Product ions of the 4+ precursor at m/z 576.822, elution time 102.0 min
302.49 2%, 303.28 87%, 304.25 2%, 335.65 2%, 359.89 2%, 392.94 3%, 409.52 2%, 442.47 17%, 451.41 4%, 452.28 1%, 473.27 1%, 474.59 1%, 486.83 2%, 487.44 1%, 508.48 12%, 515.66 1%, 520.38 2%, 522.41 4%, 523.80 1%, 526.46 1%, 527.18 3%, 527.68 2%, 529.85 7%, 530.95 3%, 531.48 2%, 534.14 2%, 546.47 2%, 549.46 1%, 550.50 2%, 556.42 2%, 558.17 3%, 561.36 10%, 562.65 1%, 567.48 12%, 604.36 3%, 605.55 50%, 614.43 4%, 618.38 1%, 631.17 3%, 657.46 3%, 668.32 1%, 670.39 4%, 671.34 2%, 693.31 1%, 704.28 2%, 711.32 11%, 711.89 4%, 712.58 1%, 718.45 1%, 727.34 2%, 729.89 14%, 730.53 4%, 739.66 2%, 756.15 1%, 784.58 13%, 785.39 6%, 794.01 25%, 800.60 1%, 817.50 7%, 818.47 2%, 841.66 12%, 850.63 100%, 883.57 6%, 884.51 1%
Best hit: [TMTpro]-FFAGGVC[Carbamidomethyl]TTNVQIPGK[TMTpro]
Certainty: confident, 99%
Also possible: none found
Modifications: a TMTpro tag on the N-terminus, carbamidomethylation on C7 and a TMTpro tag on K16
Monoisotopic mass: 2303.2593 Da
Intensity explained: 75%
Protein's organism: Mus musculus
Assignments:
302.49 2% "?", 303.28 87% "y3^2+", 304.25 2% "?", 335.65 2% "?", 359.89 2% "y4^2+", 392.94 3% "?", 409.52 2% "?", 442.47 17% "b6^2+", 451.41 4% "y1", 452.28 1% "y1 isotope", 473.27 1% "?", 474.59 1% "?", 486.83 2% "?", 487.44 1% "?", 508.48 12% "y2", 515.66 1% "?", 520.38 2% "?", 522.41 4% "?", 523.80 1% "?", 526.46 1% "?", 527.18 3% "?", 527.68 2% "?", 529.85 7% "?", 530.95 3% "?", 531.48 2% "?", 534.14 2% "?", 546.47 2% "?", 549.46 1% "?", 550.50 2% "?", 556.42 2% "?", 558.17 3% "?", 561.36 10% "?", 562.65 1% "?", 567.48 12% "?", 604.36 3% "?", 605.55 50% "y3", 614.43 4% "b9-H2O^2+", 618.38 1% "?", 631.17 3% "?", 657.46 3% "?", 668.32 1% "?", 670.39 4% "?", 671.34 2% "?", 693.31 1% "?", 704.28 2% "?", 711.32 11% "y10^2+", 711.89 4% "?", 712.58 1% "?", 718.45 1% "?", 727.34 2% "?", 729.89 14% "b11^2+", 730.53 4% "?", 739.66 2% "?", 756.15 1% "?", 784.58 13% "b5", 785.39 6% "b5 isotope", 794.01 25% "b12^2+", 800.60 1% "?", 817.50 7% "?", 818.47 2% "?", 841.66 12% "b13-H2O^2+", 850.63 100% "b13^2+", 883.57 6% "b6", 884.51 1% "b6 isotope"

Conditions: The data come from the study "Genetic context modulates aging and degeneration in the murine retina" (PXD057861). The material is from Mus musculus. Enzyme: trypsin. The instrument in this experiment was Orbitrap Eclipse; ions were fragmented by CID. The fragment scans are low resolution (about ±0.5 m/z).